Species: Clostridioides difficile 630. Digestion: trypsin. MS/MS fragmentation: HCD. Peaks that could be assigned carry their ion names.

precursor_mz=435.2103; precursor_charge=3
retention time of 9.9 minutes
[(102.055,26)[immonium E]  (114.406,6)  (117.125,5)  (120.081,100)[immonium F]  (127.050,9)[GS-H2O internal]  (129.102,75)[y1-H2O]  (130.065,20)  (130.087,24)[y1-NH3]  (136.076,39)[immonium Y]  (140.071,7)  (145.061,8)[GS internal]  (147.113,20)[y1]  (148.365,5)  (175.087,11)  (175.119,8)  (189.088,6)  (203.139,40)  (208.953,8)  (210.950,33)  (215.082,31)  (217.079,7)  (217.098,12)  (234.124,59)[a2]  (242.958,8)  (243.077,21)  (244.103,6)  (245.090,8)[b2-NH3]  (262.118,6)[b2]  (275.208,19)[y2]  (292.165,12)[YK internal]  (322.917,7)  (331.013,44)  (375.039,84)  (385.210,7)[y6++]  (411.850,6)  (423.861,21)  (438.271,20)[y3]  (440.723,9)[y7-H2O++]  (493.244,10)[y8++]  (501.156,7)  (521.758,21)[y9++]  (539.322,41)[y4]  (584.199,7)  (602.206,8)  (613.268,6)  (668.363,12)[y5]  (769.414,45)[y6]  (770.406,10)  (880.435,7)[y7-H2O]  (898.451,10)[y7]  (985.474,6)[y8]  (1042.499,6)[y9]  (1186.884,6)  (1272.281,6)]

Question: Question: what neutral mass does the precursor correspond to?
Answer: The expression (m/z − 1.00728) × 3 evaluates to 1302.609 Da.

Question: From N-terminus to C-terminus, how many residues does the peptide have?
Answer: Its length is 11 residues.

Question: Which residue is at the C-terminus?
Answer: The residue is lysine (K).

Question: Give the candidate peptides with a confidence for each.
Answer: NFGSETETYKK
Conf.: almost certain

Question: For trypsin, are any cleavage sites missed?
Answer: 1 altogether: after K10.

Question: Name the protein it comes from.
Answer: Ferrous iron transport protein B (feoB2, Q180B7), residues 167 to 177.

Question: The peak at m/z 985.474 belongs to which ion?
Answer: m/z 985.474, ion y8, the last 8 residues (SETETYKK), charge 1+.

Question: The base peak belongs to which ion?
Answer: At m/z 120.081 the ion is immonium F, which denotes the immonium ion of phenylalanine.